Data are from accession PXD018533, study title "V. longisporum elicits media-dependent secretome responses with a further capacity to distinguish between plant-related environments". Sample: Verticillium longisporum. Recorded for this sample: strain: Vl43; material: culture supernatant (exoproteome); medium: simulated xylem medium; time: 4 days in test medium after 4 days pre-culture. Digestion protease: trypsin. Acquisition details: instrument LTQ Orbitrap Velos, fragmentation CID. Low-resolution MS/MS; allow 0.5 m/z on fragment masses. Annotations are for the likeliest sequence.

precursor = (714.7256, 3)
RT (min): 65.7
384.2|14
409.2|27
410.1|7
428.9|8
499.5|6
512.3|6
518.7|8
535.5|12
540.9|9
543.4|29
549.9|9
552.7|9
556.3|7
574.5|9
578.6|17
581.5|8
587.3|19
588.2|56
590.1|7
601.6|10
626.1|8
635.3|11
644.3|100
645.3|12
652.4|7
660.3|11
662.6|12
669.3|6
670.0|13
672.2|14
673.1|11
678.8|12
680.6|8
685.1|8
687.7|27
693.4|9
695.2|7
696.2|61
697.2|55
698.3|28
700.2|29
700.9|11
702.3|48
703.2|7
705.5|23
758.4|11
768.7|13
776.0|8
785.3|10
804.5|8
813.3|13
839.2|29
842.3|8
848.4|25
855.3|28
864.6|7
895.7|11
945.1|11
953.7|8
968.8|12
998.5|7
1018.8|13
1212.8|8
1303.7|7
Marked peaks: y8 at 758.4; y9 +P at 855.3; b7 at 700.2; b8 +L at 813.3; b11++ +FTL at 588.2; b12++ +L at 644.3; b20++ at 998.5; y6-H2O at 556.3; b12-H2O++ at 635.3; b15-H2O++ at 776.0; a7 at 672.2
Match: NPM[+15.9949]AAAQLFTLLPIALADGAK
Confidence in the match: good
PTMs: oxidation on M3
Intensity explained: 27%
Bond coverage: 6 of 20
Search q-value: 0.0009
From protein: Uncharacterized protein (BN1723_001810, A0A0G4KNX7)
Protein positions: 1331-1351
Stretches of unproven order: N1-Q7, F9-L11, I14-A20